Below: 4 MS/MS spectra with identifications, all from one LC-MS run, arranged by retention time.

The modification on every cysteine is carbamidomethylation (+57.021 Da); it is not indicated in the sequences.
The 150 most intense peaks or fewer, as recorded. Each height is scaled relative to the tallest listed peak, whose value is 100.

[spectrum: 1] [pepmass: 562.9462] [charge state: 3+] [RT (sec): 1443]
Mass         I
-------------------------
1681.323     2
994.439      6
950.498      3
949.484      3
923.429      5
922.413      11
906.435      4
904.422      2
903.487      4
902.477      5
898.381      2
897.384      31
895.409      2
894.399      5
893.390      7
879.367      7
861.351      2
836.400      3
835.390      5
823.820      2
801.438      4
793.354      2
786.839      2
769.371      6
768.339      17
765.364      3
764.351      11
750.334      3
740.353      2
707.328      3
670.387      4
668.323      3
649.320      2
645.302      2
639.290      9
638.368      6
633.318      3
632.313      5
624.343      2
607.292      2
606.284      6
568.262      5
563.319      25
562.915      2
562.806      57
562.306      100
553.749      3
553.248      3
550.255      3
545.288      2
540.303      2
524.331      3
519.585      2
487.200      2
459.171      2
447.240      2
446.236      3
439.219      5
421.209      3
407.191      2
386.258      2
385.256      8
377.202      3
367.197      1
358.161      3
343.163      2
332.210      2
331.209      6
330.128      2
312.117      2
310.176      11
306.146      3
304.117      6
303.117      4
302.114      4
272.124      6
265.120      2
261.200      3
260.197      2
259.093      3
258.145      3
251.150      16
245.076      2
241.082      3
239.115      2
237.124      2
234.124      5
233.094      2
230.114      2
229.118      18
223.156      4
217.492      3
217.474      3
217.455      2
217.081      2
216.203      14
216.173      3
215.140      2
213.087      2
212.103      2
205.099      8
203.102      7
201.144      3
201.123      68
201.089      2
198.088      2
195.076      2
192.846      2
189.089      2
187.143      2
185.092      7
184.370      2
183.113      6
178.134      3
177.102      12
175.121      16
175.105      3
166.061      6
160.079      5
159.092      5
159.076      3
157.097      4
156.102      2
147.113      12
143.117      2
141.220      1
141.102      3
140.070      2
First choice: LHTGWSVHTYQTEK (confidence 90%)
Peak annotations: y1 = 147.11, y3 = 377.20, y5 = 668.32, y6 = 769.37, y7 = 906.44, b2 = 251.15, y2-18 = 258.15, a2 = 223.16, immonium W = 159.09
Another precursor seems to contribute: QTTCWDGVR, 2+, precursor 561.75. Ions: b2 = 230.11, y3 = 331.21, y4 = 446.24, y5 = 632.31, y7 = 893.39, y8 = 994.44

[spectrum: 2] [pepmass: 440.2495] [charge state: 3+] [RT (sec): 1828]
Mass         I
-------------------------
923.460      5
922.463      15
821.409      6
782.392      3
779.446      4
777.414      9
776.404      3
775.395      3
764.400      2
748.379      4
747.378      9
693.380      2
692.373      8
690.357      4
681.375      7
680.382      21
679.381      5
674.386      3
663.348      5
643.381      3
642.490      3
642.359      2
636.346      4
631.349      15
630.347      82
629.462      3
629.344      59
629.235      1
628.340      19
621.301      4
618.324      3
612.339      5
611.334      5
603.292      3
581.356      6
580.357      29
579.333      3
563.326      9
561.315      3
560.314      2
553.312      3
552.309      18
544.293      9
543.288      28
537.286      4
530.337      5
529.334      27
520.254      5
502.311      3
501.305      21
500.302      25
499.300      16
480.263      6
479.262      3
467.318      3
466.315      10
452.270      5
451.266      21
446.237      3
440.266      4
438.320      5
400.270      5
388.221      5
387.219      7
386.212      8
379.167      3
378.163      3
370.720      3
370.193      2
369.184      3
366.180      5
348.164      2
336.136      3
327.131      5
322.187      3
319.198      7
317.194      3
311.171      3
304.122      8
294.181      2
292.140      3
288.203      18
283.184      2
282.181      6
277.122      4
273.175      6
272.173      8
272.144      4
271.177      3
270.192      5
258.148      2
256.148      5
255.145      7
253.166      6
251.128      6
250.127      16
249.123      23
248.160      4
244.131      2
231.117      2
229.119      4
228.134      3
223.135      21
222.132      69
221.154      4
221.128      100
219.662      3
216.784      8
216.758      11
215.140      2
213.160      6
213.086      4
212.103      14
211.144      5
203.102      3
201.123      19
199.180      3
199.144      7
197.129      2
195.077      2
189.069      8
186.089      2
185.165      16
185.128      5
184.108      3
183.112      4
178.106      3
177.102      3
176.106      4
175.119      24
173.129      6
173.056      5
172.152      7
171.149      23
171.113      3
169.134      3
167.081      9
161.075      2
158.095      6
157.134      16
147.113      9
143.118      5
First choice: IVAITEEYPRK (confidence 90%)
Peak annotations: y1 = 147.11, y3 = 400.27, y4 = 563.33, y5 = 692.37, y6 = 821.41, y7 = 922.46, b2 = 213.16, a2 = 185.17, y5 isotope = 693.38, y7 isotope = 923.46

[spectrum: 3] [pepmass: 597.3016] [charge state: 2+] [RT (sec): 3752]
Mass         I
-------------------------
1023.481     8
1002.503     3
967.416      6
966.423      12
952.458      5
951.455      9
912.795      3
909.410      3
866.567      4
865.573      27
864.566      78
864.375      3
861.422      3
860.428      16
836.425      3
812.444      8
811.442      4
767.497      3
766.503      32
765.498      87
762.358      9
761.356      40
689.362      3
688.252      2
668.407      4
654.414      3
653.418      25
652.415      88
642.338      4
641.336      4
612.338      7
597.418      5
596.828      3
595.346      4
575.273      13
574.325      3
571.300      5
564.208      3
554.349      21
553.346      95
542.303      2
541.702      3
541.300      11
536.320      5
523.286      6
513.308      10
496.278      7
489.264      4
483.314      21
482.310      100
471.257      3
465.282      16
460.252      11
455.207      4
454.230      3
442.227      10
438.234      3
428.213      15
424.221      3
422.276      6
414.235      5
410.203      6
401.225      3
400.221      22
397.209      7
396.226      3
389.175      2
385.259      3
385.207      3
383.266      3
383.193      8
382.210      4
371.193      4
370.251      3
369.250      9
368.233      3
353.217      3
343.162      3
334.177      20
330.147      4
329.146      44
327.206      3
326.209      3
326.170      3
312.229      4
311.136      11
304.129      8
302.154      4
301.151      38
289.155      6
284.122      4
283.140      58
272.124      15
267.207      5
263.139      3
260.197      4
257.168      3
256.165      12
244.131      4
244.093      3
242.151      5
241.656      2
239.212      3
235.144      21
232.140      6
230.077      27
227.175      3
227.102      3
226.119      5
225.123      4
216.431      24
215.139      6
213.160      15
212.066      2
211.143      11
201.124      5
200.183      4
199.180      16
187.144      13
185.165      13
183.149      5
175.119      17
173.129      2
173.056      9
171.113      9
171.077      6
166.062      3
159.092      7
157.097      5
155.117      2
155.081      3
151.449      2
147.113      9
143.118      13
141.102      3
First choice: GIYVWDVEGR (confidence 90%)
Peak annotations: y1 = 175.12, y2 = 232.14, y4 = 460.25, y5 = 575.27, y6 = 761.36, y7 = 860.43, y8 = 1023.48, b2 = 171.11, b3 = 334.18, a2 = 143.12, immonium W = 159.09, y6 isotope = 762.36
Another precursor seems to contribute: GDGVVLVAPPLR, 2+, precursor 596.86. Ions: b2 = 173.06, b3 = 230.08, b4 = 329.15, y3 = 385.26, b5 = 428.21, y4 = 482.31, b6 = 541.30, y5 = 553.35, y6 = 652.42, y7 = 765.50, y8 = 864.57

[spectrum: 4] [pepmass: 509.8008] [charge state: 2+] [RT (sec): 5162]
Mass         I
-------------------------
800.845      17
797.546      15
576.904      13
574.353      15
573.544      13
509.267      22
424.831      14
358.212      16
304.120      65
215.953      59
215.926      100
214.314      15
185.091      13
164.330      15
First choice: [Acetyl]-AAFISVQLK (confidence 90%)
Peak annotations: y5 = 574.35, b2 = 185.09

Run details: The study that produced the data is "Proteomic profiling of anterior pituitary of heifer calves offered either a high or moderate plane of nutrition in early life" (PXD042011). Material from Bos taurus was analysed. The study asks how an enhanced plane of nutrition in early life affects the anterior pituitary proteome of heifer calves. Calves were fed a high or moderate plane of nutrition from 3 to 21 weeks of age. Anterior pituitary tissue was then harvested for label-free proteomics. Conditions of this sample: material: anterior pituitary; time: 21 weeks of age. enzyme=trypsin. MS/MS on Q Exactive HF, fragmentation by HCD.